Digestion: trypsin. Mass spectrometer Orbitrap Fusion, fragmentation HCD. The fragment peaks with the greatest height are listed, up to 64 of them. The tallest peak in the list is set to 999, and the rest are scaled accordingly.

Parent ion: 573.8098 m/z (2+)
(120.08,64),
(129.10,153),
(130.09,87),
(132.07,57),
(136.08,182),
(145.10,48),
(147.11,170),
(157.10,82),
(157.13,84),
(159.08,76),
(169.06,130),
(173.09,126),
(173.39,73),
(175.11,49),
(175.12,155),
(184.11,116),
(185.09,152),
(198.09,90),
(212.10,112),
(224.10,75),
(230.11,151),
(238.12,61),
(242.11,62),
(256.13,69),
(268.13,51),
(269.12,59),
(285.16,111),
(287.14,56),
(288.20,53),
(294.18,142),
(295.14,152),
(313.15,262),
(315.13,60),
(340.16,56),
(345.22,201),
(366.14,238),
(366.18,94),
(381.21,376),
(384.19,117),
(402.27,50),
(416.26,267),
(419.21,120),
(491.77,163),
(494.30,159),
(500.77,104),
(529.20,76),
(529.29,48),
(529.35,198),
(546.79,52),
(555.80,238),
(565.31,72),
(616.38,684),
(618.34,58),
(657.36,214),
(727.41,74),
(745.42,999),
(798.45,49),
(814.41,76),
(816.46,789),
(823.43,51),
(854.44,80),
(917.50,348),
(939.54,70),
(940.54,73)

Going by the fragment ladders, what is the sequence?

With a charge of 2+, the precursor at m/z 573.8098 amounts to 1145.605 Da as a neutral molecule.

y ions, from the C-terminus, starting at water plus a proton (19.018):
y1 175.12: +156.10 = R
y2 288.20: +113.08 = L/I
y3 345.22: +57.02 = G
y4 416.26: +71.04 = A
y5 529.35: +113.09 = L/I
y6 616.38: +87.03 = S
y7 745.42: +129.04 = E
y8 816.46: +71.04 = A
y9 917.50: +101.04 = T
Last y ion to MH+: 229.11 = a mass that would fit Q + T

These singly charged ions give only part of the sequence: [229.11]TAESLAGLR. Leu and Ile weigh the same, so both are written L.

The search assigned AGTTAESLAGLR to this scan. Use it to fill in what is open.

- AGT: calculated 229.106, observed 229.11
Whole peptide: calculated 1145.604 Da, measured 1145.605.

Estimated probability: 99%
Fragment matches: 175.12 -> y1 | 288.20 -> y2 | 345.22 -> y3 | 416.26 -> y4 | 529.35 -> y5 | 616.38 -> y6 | 745.42 -> y7 | 816.46 -> y8 | 917.50 -> y9 | 230.11 -> b3 | 727.41 -> y7-H2O | 798.45 -> y8-H2O | 500.77 -> y10-H2O 2+ | 529.29 -> y11-H2O 2+ | 212.10 -> b3-H2O | 313.15 -> b4-H2O | 384.19 -> b5-H2O | 145.10 -> TA-CO internal | 159.08 -> GT internal | 173.09 -> TA internal